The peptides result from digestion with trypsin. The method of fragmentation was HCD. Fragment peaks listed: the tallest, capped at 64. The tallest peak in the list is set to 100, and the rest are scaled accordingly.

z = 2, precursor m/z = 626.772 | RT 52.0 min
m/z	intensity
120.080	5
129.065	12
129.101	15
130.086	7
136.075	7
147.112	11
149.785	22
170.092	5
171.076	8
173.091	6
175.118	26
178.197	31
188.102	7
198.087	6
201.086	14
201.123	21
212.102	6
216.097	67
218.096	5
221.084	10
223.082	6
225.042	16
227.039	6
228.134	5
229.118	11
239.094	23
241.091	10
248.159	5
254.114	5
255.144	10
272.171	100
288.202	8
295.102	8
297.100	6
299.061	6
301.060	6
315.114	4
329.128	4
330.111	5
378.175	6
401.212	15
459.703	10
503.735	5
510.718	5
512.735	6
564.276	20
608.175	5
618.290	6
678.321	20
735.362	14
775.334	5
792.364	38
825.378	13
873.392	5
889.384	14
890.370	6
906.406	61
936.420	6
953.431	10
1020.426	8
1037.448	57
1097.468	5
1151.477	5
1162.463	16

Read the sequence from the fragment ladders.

The precursor's neutral mass is 1251.529 Da, given m/z 626.772 and charge 2+.

The y-ion series, read from the C-terminus, with a start of 19.018 (water plus a proton):
y1 175.118: +156.100 = R
y2 272.171: +97.053 = P
y3 401.212: +129.041 = E
y4 564.276: +163.064 = Y
y5 678.321: +114.045 = N
y6 792.364: +114.043 = N
y7 906.406: +114.042 = N
y8 1037.448: +131.042 = M
y9 1151.477: +114.029 = N
MH+ exceeds the last y ion by 101.06, corresponding to T

The peptide that matches is TNMNNNYEPR, with a calculated mass of 1251.530 Da.

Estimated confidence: high, 99%
Matched peaks:
136.075: Imm-Y
175.118: y(1)
188.102: a(2)
198.087: b(2)-18
216.097: b(2)
255.144: y(2)-17
272.171: y(2)
329.128: b(3)-18
330.111: b(3)-17
401.212: y(3)
510.718: y(8)-17^2
564.276: y(4)
678.321: y(5)
775.334: y(6)-17
792.364: y(6)
889.384: y(7)-17
906.406: y(7)
1020.426: y(8)-17
1037.448: y(8)
1151.477: y(9)